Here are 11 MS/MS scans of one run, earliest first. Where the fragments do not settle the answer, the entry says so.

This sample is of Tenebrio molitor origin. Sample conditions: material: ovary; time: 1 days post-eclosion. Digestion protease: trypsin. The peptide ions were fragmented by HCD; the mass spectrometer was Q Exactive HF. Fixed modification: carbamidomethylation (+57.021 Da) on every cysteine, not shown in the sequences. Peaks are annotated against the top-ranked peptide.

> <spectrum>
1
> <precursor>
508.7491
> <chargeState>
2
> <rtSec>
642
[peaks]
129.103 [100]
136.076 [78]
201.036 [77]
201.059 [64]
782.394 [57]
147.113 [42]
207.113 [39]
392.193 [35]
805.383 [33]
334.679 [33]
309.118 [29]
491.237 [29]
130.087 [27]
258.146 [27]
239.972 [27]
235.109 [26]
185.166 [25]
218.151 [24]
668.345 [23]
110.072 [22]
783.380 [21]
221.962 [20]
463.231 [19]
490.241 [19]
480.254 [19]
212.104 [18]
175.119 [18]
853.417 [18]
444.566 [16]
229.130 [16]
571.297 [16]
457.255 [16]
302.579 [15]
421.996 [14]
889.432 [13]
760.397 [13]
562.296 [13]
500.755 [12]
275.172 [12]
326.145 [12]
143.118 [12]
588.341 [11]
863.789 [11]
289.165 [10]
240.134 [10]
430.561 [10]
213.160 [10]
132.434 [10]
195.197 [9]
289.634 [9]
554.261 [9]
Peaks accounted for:
| m/z | ion |
|---|---|
| 175.12 | y1 +R |
| 289.17 | y3 +GG |
| 457.26 | y5 +PA |
| 571.30 | y7 +GG |
| 668.35 | y8 +P |
| 334.68 | y8^2 |
| 782.39 | y10 +GG |
| 853.42 | y11 +A |
| 235.11 | b2 +YA |
| 554.26 | y7-NH3 |
| 207.11 | a2 |
| 212.10 | int GGP |
| 136.08 | immonium Y |
Top hit: YAGGPGGPAGGR, probability 95%
Elemental formula: C43H65N15O14
Backbone bonds with an ion: 7 of 11

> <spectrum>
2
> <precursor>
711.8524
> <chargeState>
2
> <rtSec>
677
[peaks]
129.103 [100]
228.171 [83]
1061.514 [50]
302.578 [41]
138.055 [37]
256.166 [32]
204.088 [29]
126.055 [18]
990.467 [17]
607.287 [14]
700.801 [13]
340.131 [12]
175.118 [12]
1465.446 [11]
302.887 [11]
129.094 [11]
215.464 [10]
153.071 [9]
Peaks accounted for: none made
Top hit: no reliable match

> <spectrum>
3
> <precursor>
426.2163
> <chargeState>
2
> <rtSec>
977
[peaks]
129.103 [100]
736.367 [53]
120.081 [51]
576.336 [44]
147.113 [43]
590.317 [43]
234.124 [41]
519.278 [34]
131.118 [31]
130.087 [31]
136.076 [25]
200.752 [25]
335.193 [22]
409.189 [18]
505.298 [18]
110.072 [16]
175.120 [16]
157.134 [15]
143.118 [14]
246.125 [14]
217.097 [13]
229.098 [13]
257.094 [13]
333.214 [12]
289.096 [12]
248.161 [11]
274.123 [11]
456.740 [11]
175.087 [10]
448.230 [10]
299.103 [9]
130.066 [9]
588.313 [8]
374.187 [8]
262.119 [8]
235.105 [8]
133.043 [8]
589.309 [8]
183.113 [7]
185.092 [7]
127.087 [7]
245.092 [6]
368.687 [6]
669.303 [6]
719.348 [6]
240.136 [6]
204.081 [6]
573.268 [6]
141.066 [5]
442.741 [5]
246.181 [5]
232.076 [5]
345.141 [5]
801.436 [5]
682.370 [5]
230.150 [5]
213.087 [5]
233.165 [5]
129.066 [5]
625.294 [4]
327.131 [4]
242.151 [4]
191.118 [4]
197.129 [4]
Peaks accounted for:
| m/z | ion |
|---|---|
| 147.11 | y1 +K |
| 246.18 | y2 +V |
| 333.21 | y3 +S |
| 519.28 | y5 +AD |
| 590.32 | y6 +A |
| 262.12 | b2 +NF |
| 129.10 | y1-H2O |
| 130.09 | y1-NH3 |
| 245.09 | b2-NH3 |
| 234.12 | a2 |
| 345.14 | int AADS |
| 120.08 | immonium F |
Top hit: NFAADSVK, probability 90%
Elemental formula: C37H58N10O13
Backbone bonds with an ion: 5 of 7

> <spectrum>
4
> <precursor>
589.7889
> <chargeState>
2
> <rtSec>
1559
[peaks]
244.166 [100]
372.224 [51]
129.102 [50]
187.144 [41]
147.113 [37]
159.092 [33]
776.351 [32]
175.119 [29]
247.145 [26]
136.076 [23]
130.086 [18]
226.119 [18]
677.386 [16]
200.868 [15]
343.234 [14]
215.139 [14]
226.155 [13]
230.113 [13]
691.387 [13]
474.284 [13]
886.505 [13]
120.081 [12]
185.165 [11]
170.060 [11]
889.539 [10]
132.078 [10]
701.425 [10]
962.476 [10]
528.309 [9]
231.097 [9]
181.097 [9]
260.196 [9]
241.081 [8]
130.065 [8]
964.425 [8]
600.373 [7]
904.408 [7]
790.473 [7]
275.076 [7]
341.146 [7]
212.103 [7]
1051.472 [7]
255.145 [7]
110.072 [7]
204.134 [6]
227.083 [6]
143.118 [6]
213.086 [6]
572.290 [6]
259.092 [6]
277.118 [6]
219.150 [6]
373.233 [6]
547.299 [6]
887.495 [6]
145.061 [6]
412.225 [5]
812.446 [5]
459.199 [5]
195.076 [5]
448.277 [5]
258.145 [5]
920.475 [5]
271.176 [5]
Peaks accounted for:
| m/z | ion |
|---|---|
| 147.11 | y1 +K |
| 372.22 | y3 +PQ |
| 528.31 | y5 +GV |
| 691.39 | y6 +Y |
| 920.48 | y8 +TQ |
| 259.09 | b2 +EE |
| 904.41 | b8 |
| 129.10 | y1-H2O |
| 130.09 | y1-NH3 |
| 258.15 | y2-NH3 |
| 241.08 | b2-H2O |
| 231.10 | a2 |
| 136.08 | immonium Y |
Top hit: EETQYGVPQK, probability 90%
Elemental formula: C51H79N13O19
Backbone bonds with an ion: 6 of 9

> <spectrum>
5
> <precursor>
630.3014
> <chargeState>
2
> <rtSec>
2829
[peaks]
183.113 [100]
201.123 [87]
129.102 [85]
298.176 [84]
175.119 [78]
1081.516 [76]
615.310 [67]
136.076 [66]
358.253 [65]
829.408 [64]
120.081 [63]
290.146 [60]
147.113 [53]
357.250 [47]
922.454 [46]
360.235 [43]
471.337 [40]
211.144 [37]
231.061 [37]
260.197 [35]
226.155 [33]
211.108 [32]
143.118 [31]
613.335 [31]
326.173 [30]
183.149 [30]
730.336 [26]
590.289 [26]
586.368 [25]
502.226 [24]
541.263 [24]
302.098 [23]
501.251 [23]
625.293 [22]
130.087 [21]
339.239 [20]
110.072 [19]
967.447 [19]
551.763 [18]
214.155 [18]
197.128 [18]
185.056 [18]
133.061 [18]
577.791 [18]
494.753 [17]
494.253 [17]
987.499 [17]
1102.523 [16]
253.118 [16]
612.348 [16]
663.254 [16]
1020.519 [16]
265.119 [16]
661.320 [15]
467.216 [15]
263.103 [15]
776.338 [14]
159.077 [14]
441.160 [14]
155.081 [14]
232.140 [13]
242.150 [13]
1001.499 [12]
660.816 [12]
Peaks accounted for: none made
Top hit: none found

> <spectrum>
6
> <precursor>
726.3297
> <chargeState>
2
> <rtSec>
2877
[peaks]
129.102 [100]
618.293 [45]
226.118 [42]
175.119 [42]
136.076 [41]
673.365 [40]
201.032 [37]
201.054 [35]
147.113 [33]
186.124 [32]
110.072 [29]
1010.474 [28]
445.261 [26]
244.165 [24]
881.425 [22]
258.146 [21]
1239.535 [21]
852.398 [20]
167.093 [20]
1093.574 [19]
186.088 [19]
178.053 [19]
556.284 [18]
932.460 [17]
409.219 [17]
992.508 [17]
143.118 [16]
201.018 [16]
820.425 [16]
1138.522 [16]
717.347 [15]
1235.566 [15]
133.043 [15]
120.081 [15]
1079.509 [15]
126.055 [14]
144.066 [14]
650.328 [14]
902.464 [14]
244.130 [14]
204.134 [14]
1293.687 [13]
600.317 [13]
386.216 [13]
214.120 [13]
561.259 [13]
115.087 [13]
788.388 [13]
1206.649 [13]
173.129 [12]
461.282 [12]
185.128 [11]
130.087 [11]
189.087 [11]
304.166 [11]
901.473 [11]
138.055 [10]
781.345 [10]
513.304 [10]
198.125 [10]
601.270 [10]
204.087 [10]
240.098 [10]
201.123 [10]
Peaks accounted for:
| m/z | ion |
|---|---|
| 175.12 | y1 +R |
| 556.28 | y4 +SFF |
| 881.43 | y7 +STH |
| 1010.47 | y8 +E |
| 1138.52 | y9 +Q |
| 1235.57 | y10 +P |
| 618.29 | y10^2 |
| 561.26 | y9-NH3^2 |
| 189.09 | a2 |
| 110.07 | immonium H |
| 120.08 | immonium F |
Top hit: DTPQESTHSFFR, probability 80%

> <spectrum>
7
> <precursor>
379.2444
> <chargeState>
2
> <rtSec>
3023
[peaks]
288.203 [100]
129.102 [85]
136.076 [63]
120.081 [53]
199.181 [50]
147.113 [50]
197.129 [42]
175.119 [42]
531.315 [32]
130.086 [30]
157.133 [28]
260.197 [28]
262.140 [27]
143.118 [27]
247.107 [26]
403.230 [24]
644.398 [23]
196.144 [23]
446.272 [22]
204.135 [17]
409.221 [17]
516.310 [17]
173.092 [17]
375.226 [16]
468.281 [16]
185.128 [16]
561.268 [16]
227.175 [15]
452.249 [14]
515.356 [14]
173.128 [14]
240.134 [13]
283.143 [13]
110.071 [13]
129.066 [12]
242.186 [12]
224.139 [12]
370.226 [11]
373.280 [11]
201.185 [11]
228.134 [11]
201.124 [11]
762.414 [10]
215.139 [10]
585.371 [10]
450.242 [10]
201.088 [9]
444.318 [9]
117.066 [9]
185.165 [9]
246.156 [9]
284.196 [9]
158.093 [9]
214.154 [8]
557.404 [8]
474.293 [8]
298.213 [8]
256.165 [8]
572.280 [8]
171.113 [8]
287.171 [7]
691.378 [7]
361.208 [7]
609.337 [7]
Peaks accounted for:
| m/z | ion |
|---|---|
| 147.11 | y1 +K |
| 262.14 | y2 +D |
| 361.21 | y3 +V |
| 474.29 | y4 +I |
| 644.40 | y6 +GL |
| 171.11 | b2 +LG |
| 284.20 | b3 +L |
| 129.10 | y1-H2O |
| 130.09 | y1-NH3 |
| 143.12 | a2 |
Top hit: LGLIVDK, probability 75%; alternatively LLGVIDK, probability 15%

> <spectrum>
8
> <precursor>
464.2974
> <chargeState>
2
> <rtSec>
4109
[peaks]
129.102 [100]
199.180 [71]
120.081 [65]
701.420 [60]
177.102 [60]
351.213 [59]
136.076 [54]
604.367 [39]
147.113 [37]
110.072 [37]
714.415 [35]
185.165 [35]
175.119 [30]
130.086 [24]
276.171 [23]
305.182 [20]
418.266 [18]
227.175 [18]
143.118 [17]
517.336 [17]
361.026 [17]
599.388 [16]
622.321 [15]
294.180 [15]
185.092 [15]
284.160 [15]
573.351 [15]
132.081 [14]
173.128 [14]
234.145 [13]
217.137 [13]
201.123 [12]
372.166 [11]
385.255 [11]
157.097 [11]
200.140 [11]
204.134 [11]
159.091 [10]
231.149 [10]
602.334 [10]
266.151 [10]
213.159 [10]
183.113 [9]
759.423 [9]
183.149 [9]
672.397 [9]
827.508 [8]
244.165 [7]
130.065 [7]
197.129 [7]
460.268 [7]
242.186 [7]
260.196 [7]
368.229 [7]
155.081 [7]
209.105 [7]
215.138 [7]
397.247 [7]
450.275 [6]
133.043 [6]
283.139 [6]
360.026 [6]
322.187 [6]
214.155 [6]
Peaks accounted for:
| m/z | ion |
|---|---|
| 147.11 | y1 +K |
| 204.13 | y2 +G |
| 305.18 | y3 +T |
| 418.27 | y4 +L |
| 517.34 | y5 +V |
| 604.37 | y6 +S |
| 701.42 | y7 +P |
| 351.21 | y7^2 |
| 227.18 | b2 +LL |
| 129.10 | y1-H2O |
| 130.09 | y1-NH3 |
| 201.12 | y4-NH3^2 |
| 199.18 | a2 |
| 266.15 | int PSV-H2O |
| 284.16 | int PSV |
| 397.25 | int LPSV |
Top hit: LLPSVLTGK, probability 99%
Elemental formula: C43H78N10O12
Backbone bonds with an ion: 7 of 8

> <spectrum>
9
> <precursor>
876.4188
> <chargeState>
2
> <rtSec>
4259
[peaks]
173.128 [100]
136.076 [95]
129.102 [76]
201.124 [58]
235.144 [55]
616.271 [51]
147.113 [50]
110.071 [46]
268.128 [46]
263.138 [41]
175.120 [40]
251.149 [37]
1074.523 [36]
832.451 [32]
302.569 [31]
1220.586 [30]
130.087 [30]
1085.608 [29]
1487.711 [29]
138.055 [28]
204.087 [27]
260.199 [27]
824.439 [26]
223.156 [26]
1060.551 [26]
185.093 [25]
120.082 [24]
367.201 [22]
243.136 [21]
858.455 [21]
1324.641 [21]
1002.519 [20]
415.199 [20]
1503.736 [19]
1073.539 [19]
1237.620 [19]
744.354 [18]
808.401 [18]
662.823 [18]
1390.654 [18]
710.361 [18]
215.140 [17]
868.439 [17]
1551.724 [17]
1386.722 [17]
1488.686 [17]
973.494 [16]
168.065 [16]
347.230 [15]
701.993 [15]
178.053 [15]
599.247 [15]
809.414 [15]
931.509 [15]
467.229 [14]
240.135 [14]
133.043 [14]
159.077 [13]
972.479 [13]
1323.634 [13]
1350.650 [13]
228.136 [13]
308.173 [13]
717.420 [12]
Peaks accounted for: none made
Top hit: none found

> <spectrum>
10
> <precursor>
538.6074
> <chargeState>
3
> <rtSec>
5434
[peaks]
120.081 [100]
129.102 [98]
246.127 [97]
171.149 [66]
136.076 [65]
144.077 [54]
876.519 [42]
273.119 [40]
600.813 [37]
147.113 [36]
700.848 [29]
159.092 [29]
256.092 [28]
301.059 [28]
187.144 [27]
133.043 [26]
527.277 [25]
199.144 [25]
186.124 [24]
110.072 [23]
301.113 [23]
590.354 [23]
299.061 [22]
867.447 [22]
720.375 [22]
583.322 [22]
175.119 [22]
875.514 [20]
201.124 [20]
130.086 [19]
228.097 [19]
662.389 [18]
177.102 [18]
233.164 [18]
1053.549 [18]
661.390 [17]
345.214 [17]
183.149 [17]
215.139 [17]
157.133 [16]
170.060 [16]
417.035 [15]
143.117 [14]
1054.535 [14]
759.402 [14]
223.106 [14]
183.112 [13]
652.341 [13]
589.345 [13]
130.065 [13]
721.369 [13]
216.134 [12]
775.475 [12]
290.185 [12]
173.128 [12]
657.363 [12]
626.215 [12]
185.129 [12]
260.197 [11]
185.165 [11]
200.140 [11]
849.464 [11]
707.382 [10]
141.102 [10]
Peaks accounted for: none made
Top hit: none found

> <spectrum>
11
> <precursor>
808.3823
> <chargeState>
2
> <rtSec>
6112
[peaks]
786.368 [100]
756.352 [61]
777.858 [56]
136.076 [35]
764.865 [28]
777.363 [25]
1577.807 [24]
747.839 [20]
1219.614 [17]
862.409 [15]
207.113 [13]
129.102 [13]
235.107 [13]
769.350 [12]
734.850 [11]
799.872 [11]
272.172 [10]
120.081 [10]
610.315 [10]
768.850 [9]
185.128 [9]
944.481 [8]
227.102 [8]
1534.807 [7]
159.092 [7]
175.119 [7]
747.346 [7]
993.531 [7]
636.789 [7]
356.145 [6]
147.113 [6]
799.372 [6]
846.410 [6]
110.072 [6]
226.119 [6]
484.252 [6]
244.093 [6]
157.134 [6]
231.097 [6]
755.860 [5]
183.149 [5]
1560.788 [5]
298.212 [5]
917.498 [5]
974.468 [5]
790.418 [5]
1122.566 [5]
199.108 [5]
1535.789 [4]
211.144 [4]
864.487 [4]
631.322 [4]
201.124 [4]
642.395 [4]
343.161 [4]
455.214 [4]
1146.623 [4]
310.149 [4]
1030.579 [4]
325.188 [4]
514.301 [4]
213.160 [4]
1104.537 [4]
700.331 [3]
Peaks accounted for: none made
Top hit: no peptide assigned